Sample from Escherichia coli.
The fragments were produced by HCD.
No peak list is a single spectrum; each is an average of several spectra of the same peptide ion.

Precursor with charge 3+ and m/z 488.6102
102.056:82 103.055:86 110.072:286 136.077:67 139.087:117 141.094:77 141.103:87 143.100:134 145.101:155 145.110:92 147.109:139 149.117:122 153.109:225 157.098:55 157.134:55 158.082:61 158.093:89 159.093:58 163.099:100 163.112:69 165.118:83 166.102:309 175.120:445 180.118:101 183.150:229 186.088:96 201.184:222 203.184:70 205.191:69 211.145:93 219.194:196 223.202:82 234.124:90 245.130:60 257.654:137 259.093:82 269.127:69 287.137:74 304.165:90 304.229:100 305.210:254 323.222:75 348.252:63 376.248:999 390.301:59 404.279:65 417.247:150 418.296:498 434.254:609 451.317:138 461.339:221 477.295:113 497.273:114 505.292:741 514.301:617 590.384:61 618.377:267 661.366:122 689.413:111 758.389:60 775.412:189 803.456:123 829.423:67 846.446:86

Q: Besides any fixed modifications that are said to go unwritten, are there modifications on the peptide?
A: Yes, the peptide is modified: an iTRAQ 8-plex tag on the N-terminus.

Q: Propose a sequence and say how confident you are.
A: [iTRAQ8plex]-EALANFPIER (prob. 0.99)

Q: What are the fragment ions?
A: {"y(1)+": 175.120, "y(2)+": 304.165, "y(3)+": 417.247, "y(4)+": 514.301, "y(4)++": 257.654, "y(5)+": 661.366, "y(6)+": 775.412, "y(7)+": 846.446, "b(1)+": 434.254, "b(2)+": 505.292, "b(3)+": 618.377, "b(4)+": 689.413, "b(5)+": 803.456, "y(1)-NH3+": 158.093, "y(2)-NH3+": 287.137, "y(4)-NH3+": 497.273, "y(6)-NH3+": 758.389, "y(7)-NH3+": 829.423, "a(2)+": 477.295, "a(3)+": 590.384, "int PI-CO": 183.150, "int AN": 186.088, "int PI": 211.145, "int FP": 245.130, "E immonium": 102.056, "intact tag": 305.210}

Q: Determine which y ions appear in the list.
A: y1, y2, y3, y4, y5, y6 and y7.

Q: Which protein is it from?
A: Fumarate reductase iron-sulfur subunit (frdB, P0AC47), residues 92 to 101.

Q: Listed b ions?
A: b1, b2, b3, b4 and b5.

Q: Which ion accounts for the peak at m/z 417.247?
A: m/z 417.247: y(3)+, the last 3 residues (IER), charge 1+.